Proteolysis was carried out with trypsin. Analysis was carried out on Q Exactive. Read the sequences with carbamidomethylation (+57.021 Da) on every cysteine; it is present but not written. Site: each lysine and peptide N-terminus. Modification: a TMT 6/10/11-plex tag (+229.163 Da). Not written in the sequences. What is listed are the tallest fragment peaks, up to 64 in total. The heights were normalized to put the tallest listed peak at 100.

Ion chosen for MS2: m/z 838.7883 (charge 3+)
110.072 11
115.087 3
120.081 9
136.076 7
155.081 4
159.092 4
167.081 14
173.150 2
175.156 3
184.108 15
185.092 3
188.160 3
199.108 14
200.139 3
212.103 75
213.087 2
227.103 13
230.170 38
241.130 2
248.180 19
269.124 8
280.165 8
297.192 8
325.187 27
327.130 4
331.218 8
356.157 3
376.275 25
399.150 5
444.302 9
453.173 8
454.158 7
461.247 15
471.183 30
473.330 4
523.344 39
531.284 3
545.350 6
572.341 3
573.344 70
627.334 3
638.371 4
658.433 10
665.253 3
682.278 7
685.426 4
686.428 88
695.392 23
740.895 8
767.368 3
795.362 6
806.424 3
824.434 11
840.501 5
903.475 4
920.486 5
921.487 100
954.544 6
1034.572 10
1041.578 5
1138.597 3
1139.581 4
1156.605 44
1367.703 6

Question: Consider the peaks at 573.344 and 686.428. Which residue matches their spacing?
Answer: The match is leucine or isoleucine (L/I): gap 113.084, residue mass 113.084.

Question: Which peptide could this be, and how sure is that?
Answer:
* TLEIPGNSDPNIIPEGDFK (prob. 99%)

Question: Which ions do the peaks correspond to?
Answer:
y6 921.487
b4 686.428
int. PN 212.103
b3 573.344
b9 1156.605
y2 523.344
intact tag 230.170
int. PGNSD 471.183
int. PNI 325.187
y1 376.275
y4 695.392
y6²⁺ 461.247
int. PN-CO 184.108
int. PE-CO 199.108
int. PE 227.103
y5 824.434
y7 1034.572
a4 658.433
b2 444.302
imm(F) 120.081
int. PGN 269.124
b1 331.218
b11 1367.703
b7 954.544
a3 545.350
b8 1041.578
int. PEGD 399.150
b6 840.501
y3 638.371
b9-NH3 1139.581
y6-H2O 903.475
int. DPN 327.130
int. PG 155.081
b9-H2O 1138.597
int. DP-CO 185.092
int. PGNS 356.157
y5-H2O 806.424
int. DP 213.087

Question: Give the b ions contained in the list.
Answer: b1, b2, b3, b4, b6, b7, b8, b9 and b11.

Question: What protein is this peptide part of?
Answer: Complement C4 (C4, P01030), residues 955 to 973 (other genes whose proteins hold it: 1).